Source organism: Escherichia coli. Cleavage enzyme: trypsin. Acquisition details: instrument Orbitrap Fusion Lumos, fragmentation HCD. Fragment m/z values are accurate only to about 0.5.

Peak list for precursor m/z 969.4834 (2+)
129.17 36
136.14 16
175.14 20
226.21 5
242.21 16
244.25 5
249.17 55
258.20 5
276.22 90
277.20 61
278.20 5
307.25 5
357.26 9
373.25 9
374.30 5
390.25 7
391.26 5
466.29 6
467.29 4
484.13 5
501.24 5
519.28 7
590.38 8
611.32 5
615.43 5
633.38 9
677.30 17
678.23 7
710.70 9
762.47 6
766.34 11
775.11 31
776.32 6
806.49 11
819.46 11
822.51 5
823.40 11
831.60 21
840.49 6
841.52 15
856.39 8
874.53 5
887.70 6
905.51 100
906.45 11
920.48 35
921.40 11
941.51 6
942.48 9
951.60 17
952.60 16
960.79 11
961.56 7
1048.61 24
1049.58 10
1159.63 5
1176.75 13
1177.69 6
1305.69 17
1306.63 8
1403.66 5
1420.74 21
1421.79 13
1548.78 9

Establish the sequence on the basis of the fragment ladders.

Taking the precursor at m/z 969.4834 with its charge of 2+, we get a neutral mass of 1936.952 Da.

y ladder, read from the C-terminal end, beginning with water plus a proton (19.018):
y1 175.14: +156.12 = R
y2 276.22: +101.08 = T
y3 391.26: +115.04 = D
y4 519.28: +128.02 = K/Q
y5 590.38: +71.10 = A
y6 677.30: +86.92 = S
y7 806.49: +129.19 = E
y8 920.48: +113.99 = N
y9 1048.61: +128.13 = K/Q
y10 1176.75: +128.14 = K/Q
y11 1305.69: +128.94 = E
y12 1420.74: +115.05 = D
y13 1548.78: +128.04 = K/Q
Subtracting the last y ion from MH+: 389.18 = an unassigned stretch

Stepping through the b ions from the N-terminus, beginning from a proton (1.007):
b? 390.25: +389.24 = an unassigned stretch
b? 633.38: +243.13 = tentatively D + K/Q, or E + N, or G + W, or R + S, order unknown
b? 762.47: +129.09 = E

The steps fix [389.24](K/Q)DE(K/Q)(K/Q)NESA(K/Q)DTR, where a mass stands for residues that they leave open.

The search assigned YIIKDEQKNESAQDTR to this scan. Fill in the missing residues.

YII accounts for the 389.24 gap (calc. 389.231).
Whole peptide: calculated 1936.949 Da, measured 1936.952.

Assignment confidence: high
Ion assignments: 175.14 y1, 276.22 y2, 391.26 y3, 519.28 y4, 590.38 y5, 677.30 y6, 806.49 y7, 920.48 y8, 1048.61 y9, 1176.75 y10, 1305.69 y11, 1420.74 y12, 1548.78 y13, 775.11 y13^2, 831.60 y14^2, 390.25 b3, 633.38 b5, 762.47 b6, 258.20 y2-18, 1159.63 y10-17, 1403.66 y12-17, 822.51 y14-18^2, 615.43 b5-18, 249.17 a2, 373.25 y3-18 or b3-17, 710.70 b12^2 or y12^2, 960.79 parent-18^2, 678.23 y6 13C, 921.40 y8 13C, 1049.58 y9 13C, 1177.69 y10 13C, 1306.63 y11 13C, 1421.79 y12 13C